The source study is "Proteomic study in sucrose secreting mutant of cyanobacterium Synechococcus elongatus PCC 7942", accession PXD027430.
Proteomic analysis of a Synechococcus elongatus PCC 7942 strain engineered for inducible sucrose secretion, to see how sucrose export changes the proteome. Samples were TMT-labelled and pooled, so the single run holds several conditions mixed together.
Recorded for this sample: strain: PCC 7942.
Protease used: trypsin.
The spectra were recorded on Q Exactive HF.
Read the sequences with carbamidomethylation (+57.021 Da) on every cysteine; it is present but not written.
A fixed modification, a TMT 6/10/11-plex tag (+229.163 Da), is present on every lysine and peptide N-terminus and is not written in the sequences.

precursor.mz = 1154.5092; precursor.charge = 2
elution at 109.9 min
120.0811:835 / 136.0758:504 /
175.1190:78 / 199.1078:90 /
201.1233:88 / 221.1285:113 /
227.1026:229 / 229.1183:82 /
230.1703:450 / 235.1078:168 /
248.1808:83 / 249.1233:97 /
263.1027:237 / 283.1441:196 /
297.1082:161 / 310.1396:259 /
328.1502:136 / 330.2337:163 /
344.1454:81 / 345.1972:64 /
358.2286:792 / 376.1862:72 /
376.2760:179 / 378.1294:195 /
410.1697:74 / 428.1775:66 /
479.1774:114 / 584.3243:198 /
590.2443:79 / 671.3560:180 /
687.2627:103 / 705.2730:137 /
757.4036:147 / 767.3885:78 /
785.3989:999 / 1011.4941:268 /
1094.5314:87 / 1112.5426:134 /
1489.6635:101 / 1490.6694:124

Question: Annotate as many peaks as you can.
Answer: 120.0811 = immonium F; 136.0758 = immonium Y; 199.1078 = int. PE-CO; 201.1233 = int. DL-CO; 221.1285 = int. TF-CO; 227.1026 = int. PE; 229.1183 = int. DL; 230.1703 = tag ion; 235.1078 = int. FD-CO; 249.1233 = int. TF; 263.1027 = int. FD; 297.1082 = y2; 310.1396 = int. PET-H2O; 328.1502 = int. PET; 330.2337 = a1; 344.1454 = int. DDL; 358.2286 = b1; 376.1862 = int. DLF; 378.1294 = int. FDD; 410.1697 = int. FDF; 428.1775 = int. PESN; 479.1774 = int. TFDD; 584.3243 = b3; 590.2443 = int. PETFD; 671.3560 = b4; 705.2730 = int. PETFDD; 757.4036 = a5; 767.3885 = b5-H2O; 785.3989 = b5; 1011.4941 = b7; 1094.5314 = b8-H2O; 1112.5426 = b8; 1489.6635 = b11; 1490.6694 = b11 iso1

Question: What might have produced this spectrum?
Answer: QPESNPETFDDLFDFYD, 99%

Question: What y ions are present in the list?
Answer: y2.

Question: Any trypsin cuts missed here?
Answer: Zero missed sites.

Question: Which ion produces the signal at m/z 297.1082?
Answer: It is y2 at m/z 297.1082: the last 2 residues (YD), charge 1+.

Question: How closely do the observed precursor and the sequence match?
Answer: The theoretical value, m/z 1154.5102, yields a relative error of -0.9 ppm.